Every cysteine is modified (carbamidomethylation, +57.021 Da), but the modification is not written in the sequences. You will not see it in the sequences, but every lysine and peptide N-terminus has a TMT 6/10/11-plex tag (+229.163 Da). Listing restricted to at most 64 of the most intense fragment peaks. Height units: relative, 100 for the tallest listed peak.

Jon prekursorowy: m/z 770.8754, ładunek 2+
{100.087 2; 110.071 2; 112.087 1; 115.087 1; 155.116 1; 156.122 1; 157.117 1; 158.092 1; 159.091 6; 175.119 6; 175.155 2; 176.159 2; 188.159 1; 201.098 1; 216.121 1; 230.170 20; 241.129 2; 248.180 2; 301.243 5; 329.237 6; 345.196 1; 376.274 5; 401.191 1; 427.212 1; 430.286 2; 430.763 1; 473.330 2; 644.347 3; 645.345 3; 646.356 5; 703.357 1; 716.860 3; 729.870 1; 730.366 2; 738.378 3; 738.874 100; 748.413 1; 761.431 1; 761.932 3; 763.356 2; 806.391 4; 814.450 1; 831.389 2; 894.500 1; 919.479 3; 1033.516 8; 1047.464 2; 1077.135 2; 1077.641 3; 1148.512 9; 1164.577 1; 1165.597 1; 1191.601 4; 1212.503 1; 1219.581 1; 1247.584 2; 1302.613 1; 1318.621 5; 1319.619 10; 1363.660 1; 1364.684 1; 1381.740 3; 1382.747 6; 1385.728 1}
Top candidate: VTSECLNWM(+15.99)R
Confidence: secure
PTMs: oxidation on M9 | Chemical formula: C62[13C]4H106N17[15N]O20S2 | Calculated monoisotopic mass: 1539.7377 Da | Precursor mass error: -0.9 ppm | Matched intensity: 66% | Protein's organism: Gallus gallus | Neutral mass: 1539.736 Da | Order not fixed by the main ion series: S3-E4
Marked peaks: 175.119 y1+; 1212.503 y9+; 329.237 b1+; 430.286 b2+; 646.356 b4+; 806.391 b5+; 919.479 b6+; 1033.516 b7+; 1219.581 b8+; 158.092 y1-NH3+; 831.389 y6-CH4SO+; 1047.464 y8-CH4SO+; 1148.512 y9-CH4SO+; 301.243 a1+; 1191.601 a8+; 738.874 p-CH4SO++; 112.087 immonium R-NH3; 159.091 immonium W; 230.170 cleaved tag

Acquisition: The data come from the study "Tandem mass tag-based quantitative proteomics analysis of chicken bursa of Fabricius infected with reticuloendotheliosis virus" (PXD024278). organism=Gallus gallus. The sample: strain: specific-pathogen-free chicken; material: bursa of Fabricius; fraction: 5. Protein digestion was performed with trypsin. The instrument in this experiment was Q Exactive Plus; ions were fragmented by HCD.